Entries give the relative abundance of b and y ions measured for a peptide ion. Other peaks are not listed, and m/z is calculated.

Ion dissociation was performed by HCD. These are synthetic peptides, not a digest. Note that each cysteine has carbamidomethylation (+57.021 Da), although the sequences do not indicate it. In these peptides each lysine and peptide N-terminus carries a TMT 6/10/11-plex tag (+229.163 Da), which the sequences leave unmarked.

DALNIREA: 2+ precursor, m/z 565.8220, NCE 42
(345.197, 0.38) <b1>
(375.199, 0.11) <y3>
(416.234, 0.56) <b2>
(456.777, 0.19) <b6^2>
(488.283, 0.07) <y4>
(521.298, 0.06) <b7^2>
(529.318, 0.54) <b3>
(602.326, 0.07) <y5>
(643.361, 1.00) <b4>
(715.410, 0.18) <y6>
(756.445, 0.19) <b5>
(786.447, 0.59) <y7>

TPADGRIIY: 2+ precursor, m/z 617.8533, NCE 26
(182.081, 0.02) <y1>
(295.165, 0.03) <y2>
(331.218, 0.44) <b1>
(414.232, 0.16) <b6^2>
(452.748, 0.02) <y8^2>
(470.774, 0.08) <b7^2>
(499.308, 0.03) <b3>
(527.316, 0.31) <b8^2>
(614.335, 0.92) <b4>
(621.372, 1.00) <y5>
(671.356, 0.01) <b5>
(736.399, 0.01) <y6>
(904.489, 0.48) <y8>

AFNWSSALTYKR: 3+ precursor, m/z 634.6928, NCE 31
(175.119, 0.55) <y1>
(301.207, 0.39) <b1>
(348.224, 0.11) <y3^2>
(448.276, 0.12) <b2>
(490.808, 0.21) <y6^2>
(534.324, 0.13) <y7^2>
(562.319, 0.62) <b3>
(577.840, 0.24) <y8^2>
(670.880, 0.29) <y9^2>
(727.901, 0.48) <y10^2>
(748.398, 0.24) <b4>
(796.488, 0.22) <y4>
(801.435, 0.97) <y11^2>
(835.430, 0.20) <b5>
(864.480, 1.00) <b11^2>
(922.462, 0.25) <b6>
(980.609, 0.10) <y6>
(993.499, 0.62) <b7>
(1067.641, 0.18) <y7>
(1106.583, 0.12) <b8>
(1154.673, 0.21) <y8>

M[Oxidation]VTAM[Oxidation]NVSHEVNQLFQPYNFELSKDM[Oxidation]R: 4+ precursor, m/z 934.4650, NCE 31
(175.119, 0.18) <y1>
(322.154, 0.82) <y2>
(497.781, 0.09) <y6^2>
(616.802, 0.27) <b9^2>
(635.837, 0.09) <y8^2>
(648.359, 0.18) <b4>
(681.323, 1.00) <b10^2>
(730.857, 0.55) <b11^2>
(787.879, 0.45) <b12^2>
(795.394, 0.09) <b5>
(822.916, 0.64) <y11^2>
(851.908, 0.55) <b13^2>
(880.774, 0.27) <y19^3>
(886.946, 0.64) <y12^2>
(908.450, 0.45) <b14^2>
(909.437, 0.36) <b6>
(960.480, 0.73) <y13^2>
(981.984, 0.27) <b15^2>
(1008.506, 0.27) <b7>
(1017.022, 0.36) <y14^2>
(1046.014, 0.27) <b16^2>
(1081.051, 0.27) <y15^2>
(1095.538, 0.27) <b8>
(1138.073, 0.64) <y16^2>
(1138.568, 0.91) <b25^3>
(1187.607, 0.73) <y17^2>
(1252.128, 0.36) <y18^2>
(1320.658, 0.18) <y19^2>
(1364.174, 0.18) <y20^2>
(1644.825, 0.18) <y11>

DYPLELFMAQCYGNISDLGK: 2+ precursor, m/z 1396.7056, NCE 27
(345.197, 0.60) <b1>
(376.276, 0.30) <y1>
(433.297, 0.50) <y2>
(508.260, 0.70) <b2>
(546.381, 1.00) <y3>
(605.313, 0.10) <b3>
(661.408, 0.20) <y4>
(718.397, 0.40) <b4>
(748.440, 0.50) <y5>
(847.440, 0.60) <b5>
(861.524, 0.10) <y6>
(960.524, 0.60) <b6>
(975.567, 0.10) <y7>
(1032.589, 0.40) <y8>
(1107.592, 0.50) <b7>
(1143.079, 0.20) <y18^2>
(1195.652, 0.10) <y9>
(1238.633, 0.40) <b8>
(1309.670, 0.30) <b9>
(1355.683, 0.30) <y10>
(1437.729, 0.20) <b10>
(1483.741, 0.20) <y11>
(1554.778, 0.20) <y12>